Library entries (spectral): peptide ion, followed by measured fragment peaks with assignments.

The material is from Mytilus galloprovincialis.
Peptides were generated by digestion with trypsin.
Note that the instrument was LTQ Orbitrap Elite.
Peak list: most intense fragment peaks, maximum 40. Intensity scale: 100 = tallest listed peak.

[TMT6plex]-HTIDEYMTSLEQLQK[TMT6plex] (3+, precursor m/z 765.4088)
104.0525 11 imm(M)
136.0757 81 imm(Y)
173.1286 17 internal-SL-CO
175.1192 34
201.1241 16 internal-SL
230.1704 82 intact tag
251.2479 50
253.2414 49
253.2542 37
255.2478 33
255.2611 45
257.2550 45
259.2619 45
259.2747 48
278.1143 11
315.2603 8
317.1755 22
348.6972 11 b4^2
367.2295 19 b1
376.2755 43 y1
399.2207 9
413.2190 13 b5^2
468.2767 17 b2
504.3340 51 y2
581.3604 12 b3
617.4163 25 y3
696.3875 38 b4
728.4528 8 y4-NH3
745.4747 14 y4
785.4630 12
797.4357 11 a5
825.4293 100 b5
874.5175 11 y5
960.4875 12
988.4938 51 b6
1119.5287 14 b7
1420.5100 10
1572.6287 8
1733.8093 9
1847.1180 8
Conf.: 0.99